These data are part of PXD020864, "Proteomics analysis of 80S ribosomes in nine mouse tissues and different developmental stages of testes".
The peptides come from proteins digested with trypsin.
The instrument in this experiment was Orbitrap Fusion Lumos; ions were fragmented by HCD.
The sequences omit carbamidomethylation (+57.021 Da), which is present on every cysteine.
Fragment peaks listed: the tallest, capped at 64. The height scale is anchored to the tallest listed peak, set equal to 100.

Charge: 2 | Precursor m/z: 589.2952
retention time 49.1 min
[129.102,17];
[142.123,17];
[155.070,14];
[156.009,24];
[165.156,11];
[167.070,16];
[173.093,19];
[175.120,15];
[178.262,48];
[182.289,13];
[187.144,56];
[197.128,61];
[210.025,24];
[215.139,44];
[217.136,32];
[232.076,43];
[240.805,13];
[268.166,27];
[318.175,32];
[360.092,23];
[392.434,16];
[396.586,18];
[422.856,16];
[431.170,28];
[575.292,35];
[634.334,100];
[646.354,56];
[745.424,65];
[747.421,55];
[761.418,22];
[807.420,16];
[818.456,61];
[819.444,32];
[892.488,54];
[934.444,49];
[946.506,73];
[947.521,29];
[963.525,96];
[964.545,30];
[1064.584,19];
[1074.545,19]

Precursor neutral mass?
In daltons, 1176.576, from (m/z − 1.00728) × 2.

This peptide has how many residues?
11 amino acid residues.

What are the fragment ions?
y1 at 175.120, y6 at 634.334, y7 at 747.421, y8 at 818.456, y9 at 946.506, b2 at 232.076, b4 at 431.170

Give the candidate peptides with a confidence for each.
1. ACQALGAMLSR: 99%
Likely also present: LTAFVNTLNGK/2 at m/z 589.33, with b2 at 215.139, y3 at 318.175, b6 at 646.354, y7 at 745.424, y8 at 892.488, y9 at 963.525